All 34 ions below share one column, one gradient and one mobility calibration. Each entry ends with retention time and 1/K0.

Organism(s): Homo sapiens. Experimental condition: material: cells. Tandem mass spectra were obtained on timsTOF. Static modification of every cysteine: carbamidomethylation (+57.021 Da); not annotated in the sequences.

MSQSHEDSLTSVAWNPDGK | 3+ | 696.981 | 40.0 min | 0.873
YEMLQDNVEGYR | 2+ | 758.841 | 40.6 min | 1.014
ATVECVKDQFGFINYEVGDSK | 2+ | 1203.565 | 59.2 min | 1.301
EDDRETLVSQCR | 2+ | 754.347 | 13.9 min | 1.001
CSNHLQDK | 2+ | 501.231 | 5.4 min | 0.827
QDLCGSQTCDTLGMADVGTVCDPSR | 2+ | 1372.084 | 51.4 min | 1.346
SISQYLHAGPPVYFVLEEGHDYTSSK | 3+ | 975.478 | 73.1 min | 1.048
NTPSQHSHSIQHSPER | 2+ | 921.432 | 6.7 min | 1.102
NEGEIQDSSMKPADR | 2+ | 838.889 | 12.8 min | 1.071
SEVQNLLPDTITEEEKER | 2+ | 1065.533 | 51.2 min | 1.212
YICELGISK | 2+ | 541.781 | 35.5 min | 0.877
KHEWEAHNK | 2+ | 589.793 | 5.5 min | 0.878
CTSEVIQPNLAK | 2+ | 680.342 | 29.8 min | 0.971
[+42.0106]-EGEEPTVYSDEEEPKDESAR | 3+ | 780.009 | 24.8 min | 0.929
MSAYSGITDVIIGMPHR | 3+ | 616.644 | 67.9 min | 0.893
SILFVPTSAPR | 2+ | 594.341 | 56.7 min | 0.904
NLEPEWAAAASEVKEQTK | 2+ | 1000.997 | 49.5 min | 1.304
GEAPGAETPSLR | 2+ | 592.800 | 20.8 min | 0.906
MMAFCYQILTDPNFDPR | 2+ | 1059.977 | 81.2 min | 1.217
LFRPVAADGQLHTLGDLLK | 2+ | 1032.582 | 64.4 min | 1.235
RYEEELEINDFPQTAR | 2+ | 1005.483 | 45.7 min | 1.152
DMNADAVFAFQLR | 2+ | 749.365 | 77.7 min | 1.005
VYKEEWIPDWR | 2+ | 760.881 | 55.0 min | 1.028
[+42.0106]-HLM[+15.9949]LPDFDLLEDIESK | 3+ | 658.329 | 78.0 min | 0.871
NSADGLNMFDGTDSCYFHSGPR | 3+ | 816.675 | 56.6 min | 1.027
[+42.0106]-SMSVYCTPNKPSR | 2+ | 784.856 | 11.6 min | 1.046
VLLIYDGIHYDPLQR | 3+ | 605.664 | 69.7 min | 0.893
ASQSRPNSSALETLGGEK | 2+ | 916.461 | 23.6 min | 1.132
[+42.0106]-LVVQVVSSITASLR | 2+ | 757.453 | 89.8 min | 1.118
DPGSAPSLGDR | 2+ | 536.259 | 16.9 min | 0.823
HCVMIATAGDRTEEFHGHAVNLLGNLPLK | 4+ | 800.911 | 56.5 min | 1.024
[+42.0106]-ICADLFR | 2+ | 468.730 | 37.8 min | 0.838
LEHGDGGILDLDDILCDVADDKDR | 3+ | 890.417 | 80.8 min | 1.054
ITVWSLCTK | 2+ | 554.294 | 52.7 min | 0.882